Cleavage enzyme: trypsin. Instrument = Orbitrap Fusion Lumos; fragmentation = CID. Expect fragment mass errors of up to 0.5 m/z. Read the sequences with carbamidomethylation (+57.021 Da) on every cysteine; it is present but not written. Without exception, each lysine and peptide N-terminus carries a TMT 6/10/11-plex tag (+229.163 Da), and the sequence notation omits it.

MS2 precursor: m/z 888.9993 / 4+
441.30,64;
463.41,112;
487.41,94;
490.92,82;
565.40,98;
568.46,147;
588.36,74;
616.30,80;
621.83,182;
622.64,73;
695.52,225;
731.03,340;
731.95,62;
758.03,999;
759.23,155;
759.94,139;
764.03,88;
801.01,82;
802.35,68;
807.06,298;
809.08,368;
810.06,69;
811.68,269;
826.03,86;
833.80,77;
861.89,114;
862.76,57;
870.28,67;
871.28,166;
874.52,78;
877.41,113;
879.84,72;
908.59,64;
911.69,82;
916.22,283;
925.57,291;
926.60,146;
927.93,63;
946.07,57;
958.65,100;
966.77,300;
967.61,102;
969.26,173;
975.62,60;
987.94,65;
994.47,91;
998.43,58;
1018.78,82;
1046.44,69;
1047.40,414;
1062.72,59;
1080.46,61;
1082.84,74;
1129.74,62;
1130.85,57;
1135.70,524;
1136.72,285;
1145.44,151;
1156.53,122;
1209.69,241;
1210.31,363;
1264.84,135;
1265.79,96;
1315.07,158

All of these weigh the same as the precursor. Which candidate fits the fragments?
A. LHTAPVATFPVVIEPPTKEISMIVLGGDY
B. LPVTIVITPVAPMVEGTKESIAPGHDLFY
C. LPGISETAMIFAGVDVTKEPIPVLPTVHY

Answer: C
Matches among the b and y ions: 4 for A, 2 for B and 22 for C.

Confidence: confident, 99%
Peak identities: 616.30 y5; 925.57 y8; 463.41 y8++; 1135.70 y10; 568.46 y10++; 1264.84 y11; 811.68 y12++; 911.69 y14++; 969.26 y15++; 1018.78 y16++; 1047.40 y17++; 1082.84 y18++; 1156.53 y19++; 998.43 b8; 1129.74 b9; 731.03 b12++; 916.22 b16++; 966.77 b17++; 1145.44 b18++; 1209.69 b19++; 1315.07 b21++; 809.08 b14++ or y20+++; 926.60 y8 isotope; 1136.72 y10 isotope; 1265.79 y11 isotope